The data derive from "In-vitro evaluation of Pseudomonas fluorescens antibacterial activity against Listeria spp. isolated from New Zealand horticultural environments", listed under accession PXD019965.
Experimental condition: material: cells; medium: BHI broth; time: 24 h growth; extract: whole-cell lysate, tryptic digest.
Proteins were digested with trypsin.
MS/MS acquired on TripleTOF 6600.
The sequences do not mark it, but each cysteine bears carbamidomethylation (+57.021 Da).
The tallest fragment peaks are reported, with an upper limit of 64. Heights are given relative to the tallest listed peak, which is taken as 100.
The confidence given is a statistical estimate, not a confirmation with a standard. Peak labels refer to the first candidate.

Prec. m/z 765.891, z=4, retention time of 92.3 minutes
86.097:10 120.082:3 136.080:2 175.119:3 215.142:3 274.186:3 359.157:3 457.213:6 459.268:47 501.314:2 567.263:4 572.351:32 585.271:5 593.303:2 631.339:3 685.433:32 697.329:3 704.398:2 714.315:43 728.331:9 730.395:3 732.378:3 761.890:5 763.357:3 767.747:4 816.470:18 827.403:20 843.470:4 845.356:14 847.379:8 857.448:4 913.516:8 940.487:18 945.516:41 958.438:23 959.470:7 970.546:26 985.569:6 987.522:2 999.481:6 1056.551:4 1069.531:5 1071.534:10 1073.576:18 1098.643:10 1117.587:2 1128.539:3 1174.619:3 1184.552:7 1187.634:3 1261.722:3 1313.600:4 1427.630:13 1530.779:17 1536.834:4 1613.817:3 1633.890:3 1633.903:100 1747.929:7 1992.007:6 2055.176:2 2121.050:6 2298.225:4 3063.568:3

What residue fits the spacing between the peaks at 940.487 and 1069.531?
The gap comes to 129.044. The residue that fits is glutamate (E), residue mass 129.043.

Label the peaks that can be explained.
175.12 → y1
501.31 → y4
685.43 → y6
816.47 → y7
913.52 → y8
970.55 → y9
1098.64 → y10
1261.72 → y11
1536.83 → y14
1633.89 → y15
1747.93 → y16
1992.01 → y18
2121.05 → y19
1117.59 → y20++
728.33 → b7
827.40 → b8
940.49 → b9
1069.53 → b10
1184.55 → b11
1313.60 → b12
1427.63 → b13
714.32 → b13++
86.10 → imm(L/I)
120.08 → imm(F)

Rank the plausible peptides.
NADGRVDVLEDENPGAFYKGPMALLVNR (prob. 0.90)

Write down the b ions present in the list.
b7, b8, b9, b10, b11, b12 and b13.

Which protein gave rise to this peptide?
Tail-specific protease (CP335_20830, A0A854X9V0), residues 454 to 481 (other genes whose proteins hold it: 27).

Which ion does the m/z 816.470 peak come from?
The peak at m/z 816.470 is assigned to y7, which represents the last 7 residues (MALLVNR), charge 1+.

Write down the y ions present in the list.
y1, y4, y6, y7, y8, y9, y10, y11, y14, y15, y16, y18, y19 and y20.